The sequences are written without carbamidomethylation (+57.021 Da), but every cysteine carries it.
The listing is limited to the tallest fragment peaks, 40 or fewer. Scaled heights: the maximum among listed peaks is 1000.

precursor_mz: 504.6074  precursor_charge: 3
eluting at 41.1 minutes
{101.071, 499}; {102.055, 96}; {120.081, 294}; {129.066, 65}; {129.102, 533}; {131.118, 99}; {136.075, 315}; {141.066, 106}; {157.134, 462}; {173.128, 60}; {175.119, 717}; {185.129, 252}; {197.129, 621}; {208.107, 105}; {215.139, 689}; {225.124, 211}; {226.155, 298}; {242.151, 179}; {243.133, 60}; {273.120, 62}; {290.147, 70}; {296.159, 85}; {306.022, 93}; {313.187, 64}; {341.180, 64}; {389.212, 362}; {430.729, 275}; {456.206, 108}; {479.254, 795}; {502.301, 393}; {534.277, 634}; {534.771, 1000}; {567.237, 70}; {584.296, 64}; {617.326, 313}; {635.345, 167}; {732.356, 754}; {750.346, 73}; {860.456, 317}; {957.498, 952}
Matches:
  ELALQPKDDIVDR (confidence 99%)
Modifications: none
Formula: C65H110N18O23
Backbone bonds with an ion: 9 of 12
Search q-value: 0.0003
Protein's organism: Homo sapiens
Neutral mass: 1510.800 Da
What each peak is: {"y9-NH3^2+": 534.77, "y8": 957.50, "y8^2+": 479.25, "y6": 732.36, "y1": 175.12, "a2": 215.14, "y9-H2O^2+": 534.28, "immonium Q": 101.07, "LA-CO internal": 157.13, "y4": 502.30, "y3": 389.21, "y7": 860.46, "y5": 617.33, "PK internal": 226.16, "y7^2+": 430.73, "LA internal": 185.13, "b2-H2O": 225.12, "LQ internal": 242.15, "y11^2+": 635.35, "PKDD internal": 456.21, "a1": 102.06, "b3-H2O": 296.16, "y2": 290.15, "PKD internal": 341.18, "ALQ internal": 313.19, "y2-NH3": 273.12, "b2": 243.13}

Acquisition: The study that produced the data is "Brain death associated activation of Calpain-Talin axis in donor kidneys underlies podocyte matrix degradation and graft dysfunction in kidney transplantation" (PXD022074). Organism of origin: Homo sapiens. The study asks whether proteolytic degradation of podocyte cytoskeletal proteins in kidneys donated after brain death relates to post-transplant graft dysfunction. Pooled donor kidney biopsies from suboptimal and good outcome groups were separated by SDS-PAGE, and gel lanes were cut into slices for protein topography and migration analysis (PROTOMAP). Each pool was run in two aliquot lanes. Experimental condition: run type: fraction series; material: kidney cortex biopsy, pooled; fraction: gel slice 10. The digest was prepared with trypsin. For these measurements the instrument was Q Exactive HF.